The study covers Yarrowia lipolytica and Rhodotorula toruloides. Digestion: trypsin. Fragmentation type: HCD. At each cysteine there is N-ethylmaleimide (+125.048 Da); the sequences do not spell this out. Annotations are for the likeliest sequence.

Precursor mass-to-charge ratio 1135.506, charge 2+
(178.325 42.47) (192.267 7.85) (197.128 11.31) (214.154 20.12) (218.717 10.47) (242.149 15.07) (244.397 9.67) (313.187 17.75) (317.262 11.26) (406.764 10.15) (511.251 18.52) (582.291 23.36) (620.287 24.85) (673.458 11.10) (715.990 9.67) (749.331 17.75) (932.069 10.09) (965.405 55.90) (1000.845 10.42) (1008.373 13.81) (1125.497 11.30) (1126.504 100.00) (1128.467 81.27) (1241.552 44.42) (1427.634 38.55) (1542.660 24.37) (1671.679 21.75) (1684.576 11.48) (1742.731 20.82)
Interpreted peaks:
- 1126.504: prec-H2O 2+
- 1128.467: y10
- 965.405: y9
- 1241.552: y11
- 1427.634: y12
- 620.287: y6
- 1542.660: y13
- 582.291: b6-NH3
- 1742.731: y15
- 214.154: a2
- 511.251: b5-NH3
- 313.187: b3
- 749.331: y7
- 242.149: b2
Proposed sequence: QLASQAEDWLYSEEGEDATK (prob. 99%)
Modifications: none; Explained intensity: 71%; Cleavages seen: 10 of 19; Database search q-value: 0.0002